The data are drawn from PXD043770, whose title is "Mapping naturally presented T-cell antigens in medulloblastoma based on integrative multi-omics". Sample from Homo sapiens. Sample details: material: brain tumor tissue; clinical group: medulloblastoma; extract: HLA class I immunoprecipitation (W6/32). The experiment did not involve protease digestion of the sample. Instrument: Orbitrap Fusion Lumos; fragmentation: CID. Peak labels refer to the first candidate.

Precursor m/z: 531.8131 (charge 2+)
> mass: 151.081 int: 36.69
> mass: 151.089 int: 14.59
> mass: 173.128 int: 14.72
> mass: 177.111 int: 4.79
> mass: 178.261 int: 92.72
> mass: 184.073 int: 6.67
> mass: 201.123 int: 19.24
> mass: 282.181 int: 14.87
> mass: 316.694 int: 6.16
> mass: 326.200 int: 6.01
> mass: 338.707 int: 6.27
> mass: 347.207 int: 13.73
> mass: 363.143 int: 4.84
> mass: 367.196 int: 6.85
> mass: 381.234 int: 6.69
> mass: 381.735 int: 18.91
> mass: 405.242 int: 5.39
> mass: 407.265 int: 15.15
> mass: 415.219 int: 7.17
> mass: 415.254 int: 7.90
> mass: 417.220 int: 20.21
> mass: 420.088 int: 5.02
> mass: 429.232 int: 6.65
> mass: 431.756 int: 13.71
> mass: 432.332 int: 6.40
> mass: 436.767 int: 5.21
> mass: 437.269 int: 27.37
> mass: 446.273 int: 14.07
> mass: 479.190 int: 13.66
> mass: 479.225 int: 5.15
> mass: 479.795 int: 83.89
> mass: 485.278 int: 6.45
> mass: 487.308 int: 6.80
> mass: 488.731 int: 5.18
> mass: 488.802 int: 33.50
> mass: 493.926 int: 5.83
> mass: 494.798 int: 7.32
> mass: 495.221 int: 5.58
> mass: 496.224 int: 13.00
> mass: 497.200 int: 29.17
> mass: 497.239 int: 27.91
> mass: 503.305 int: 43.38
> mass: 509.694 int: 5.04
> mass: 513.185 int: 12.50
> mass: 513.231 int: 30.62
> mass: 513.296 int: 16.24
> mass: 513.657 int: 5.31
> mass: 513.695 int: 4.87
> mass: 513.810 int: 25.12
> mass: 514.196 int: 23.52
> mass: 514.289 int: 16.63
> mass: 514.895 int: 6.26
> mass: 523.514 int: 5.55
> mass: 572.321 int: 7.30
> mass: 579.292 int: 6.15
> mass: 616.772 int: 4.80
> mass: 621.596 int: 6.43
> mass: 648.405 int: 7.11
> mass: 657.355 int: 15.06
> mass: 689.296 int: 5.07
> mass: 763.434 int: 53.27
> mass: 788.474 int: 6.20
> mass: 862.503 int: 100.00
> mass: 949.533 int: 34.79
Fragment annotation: 173.128 a2 | 201.123 b2 | 282.181 b3-H2O | 407.265 y3 | 415.219 b4 | 431.756 y8 2+ | 446.273 int. AVKF | 648.405 y6 | 763.434 y7 | 862.503 y8 | 949.533 y9
Candidate: ISVDAAVKFI - confident
Modifications: none; Formula: C50H83N11O14; Precursor error: -0.4 ppm; Matched intensity: 27%; Bonds covered: 5 of 9; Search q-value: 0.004; From protein: Cilia- and flagella-associated protein 54 (CFAP54, Q96N23); Neutral mass: 1061.612 Da; Order not fixed by the main ion series: A5-V7, K8-I10